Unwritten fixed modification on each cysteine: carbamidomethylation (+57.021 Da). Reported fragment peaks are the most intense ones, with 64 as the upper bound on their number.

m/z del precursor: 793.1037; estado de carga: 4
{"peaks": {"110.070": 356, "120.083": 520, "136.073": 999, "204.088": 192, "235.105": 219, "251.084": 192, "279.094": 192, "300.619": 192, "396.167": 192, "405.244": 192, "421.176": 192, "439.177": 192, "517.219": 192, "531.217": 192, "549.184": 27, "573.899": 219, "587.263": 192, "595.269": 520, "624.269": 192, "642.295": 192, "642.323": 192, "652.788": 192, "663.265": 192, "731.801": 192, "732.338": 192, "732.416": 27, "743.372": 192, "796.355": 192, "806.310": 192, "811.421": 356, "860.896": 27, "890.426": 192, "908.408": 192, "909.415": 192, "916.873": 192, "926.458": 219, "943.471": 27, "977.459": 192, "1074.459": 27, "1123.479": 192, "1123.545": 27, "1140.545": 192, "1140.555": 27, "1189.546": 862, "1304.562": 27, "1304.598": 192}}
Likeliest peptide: QFHLDGIDVDYEQFSADPDSFTHCIGR (0.90)
Monoisotopic mass: 3168.3883 Da
Error: -0.8 ppm
Matched intensity: 70%
Bond coverage: 10 of 26
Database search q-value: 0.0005
Observed mass: 3168.386 Da
Residues whose order the peaks leave open: Q1-I7, V9-D10, Y11-F14, S15-A16, P18-D19, H23-R27
Identified fragments: 110.070 imm H | 120.083 imm F | 136.073 imm Y | 235.105 int FS | 279.094 int DY | 396.167 b3-17 | 421.176 int YEQ | 595.269 y10^2 | 624.269 b5-17 | 642.323 y5 | 652.788 y11^2 | 731.801 y13^2 | 743.372 y6 | 796.355 y14-18^2 | 811.421 b7 | 860.896 y15-17^2 | 890.426 y7 | 908.408 b8-18 | 909.415 b8-17 | 926.458 b8 | 977.459 y8 | 1074.459 y9-18 | 1123.479 b10-17 | 1140.545 b10 | 1189.546 y10 | 1304.562 y11

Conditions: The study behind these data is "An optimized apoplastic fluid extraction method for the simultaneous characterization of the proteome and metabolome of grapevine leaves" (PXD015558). Sample organism: Vitis vinifera. The sample: material: leaf apoplastic fluid; extract: apoplastic proteins, methanol/ammonium acetate precipitated, in-gel trypsin digest. Digestion was done with trypsin. Mass spectrometer used: TripleTOF 6600.